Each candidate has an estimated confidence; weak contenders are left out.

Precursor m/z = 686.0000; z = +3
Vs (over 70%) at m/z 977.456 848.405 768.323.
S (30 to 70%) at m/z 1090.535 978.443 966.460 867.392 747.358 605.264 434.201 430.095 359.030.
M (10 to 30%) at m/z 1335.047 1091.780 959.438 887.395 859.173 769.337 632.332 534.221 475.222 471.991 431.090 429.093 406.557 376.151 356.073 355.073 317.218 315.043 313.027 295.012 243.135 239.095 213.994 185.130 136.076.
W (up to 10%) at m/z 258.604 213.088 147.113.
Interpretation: PDYSAAYVVIETDAEDGIK
Confidence: confident
Other candidates: none
Precursor mass error: +4.7 ppm
Share of listed intensity explained: 58%
Backbone bonds with an ion: 13 of 18
Measured neutral mass: 2054.978 Da
Peak identities: 147.113 y1, 317.218 y3, 632.332 y6, 747.358 y7, 848.405 y8, 977.456 y9, 1090.535 y10, 213.088 b2, 376.151 b3, 534.221 b5, 605.264 b6, 768.323 b7, 867.392 b8, 966.460 b9, 959.438 y9-H2O, 243.135 int IE, 136.076 immonium Y

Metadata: Organism: Homo sapiens. Fragmentation mode: HCD.